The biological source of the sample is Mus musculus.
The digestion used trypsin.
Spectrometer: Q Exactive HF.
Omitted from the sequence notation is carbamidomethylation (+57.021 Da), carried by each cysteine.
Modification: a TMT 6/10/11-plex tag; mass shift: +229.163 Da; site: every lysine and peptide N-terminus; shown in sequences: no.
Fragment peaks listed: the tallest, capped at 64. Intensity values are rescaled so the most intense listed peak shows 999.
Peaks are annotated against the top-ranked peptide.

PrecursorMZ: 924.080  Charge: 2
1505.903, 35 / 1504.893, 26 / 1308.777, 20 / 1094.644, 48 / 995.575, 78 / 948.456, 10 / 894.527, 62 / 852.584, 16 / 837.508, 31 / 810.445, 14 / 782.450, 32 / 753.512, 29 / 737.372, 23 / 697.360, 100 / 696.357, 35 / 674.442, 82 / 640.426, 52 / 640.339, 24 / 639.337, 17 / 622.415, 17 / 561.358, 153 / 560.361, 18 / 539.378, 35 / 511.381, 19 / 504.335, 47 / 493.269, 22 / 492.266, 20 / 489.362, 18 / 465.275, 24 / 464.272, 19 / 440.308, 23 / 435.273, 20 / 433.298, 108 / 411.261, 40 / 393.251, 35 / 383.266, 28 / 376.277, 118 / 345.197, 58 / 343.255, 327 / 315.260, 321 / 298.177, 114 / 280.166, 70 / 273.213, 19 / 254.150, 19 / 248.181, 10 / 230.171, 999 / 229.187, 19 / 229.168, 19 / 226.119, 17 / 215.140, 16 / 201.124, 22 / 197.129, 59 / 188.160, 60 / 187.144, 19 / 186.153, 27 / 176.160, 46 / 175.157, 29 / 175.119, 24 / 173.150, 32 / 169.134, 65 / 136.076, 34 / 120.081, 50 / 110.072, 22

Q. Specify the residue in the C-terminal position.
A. Lysine (K).

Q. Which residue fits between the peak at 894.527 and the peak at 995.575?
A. The gap comes to 101.048. The residue that fits is threonine (T), residue mass 101.048.

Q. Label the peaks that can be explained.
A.
tag ion	230.171
b1	343.255
a1	315.260
y4	561.358
y1	376.277
internal PVT	298.177
y2	433.298
y5	674.442
y8	995.575
internal PVT-H2O	280.166
internal PV-CO	169.134
y7	894.527
internal PV	197.129
b4	640.426
y9	1094.644
y3	504.335
internal PVTI	411.261
y13 M+1	1505.903
b3	539.378
imm Y	136.076
y6	837.508
b5	753.512
y13	1504.893
b2	440.308
internal VT	201.124
y11	1308.777
internal TI-CO	187.144
a3	511.381
b4-H2O	622.415
internal TI	215.140
b6	852.584

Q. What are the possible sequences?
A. IPVTIVTGYLGAGK (near certain, 99%)

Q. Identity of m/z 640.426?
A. m/z 640.426 corresponds to b4, i.e. the first 4 residues (IPVT), charge 1+.

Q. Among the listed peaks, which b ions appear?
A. b1, b2, b3, b4, b5 and b6.

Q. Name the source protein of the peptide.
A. Zinc-regulated GTPase metalloprotein activator 1 (Zng1, Q8VEH6), residues 40 to 53.

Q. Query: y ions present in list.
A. y1, y2, y3, y4, y5, y6, y7, y8, y9, y11 and y13.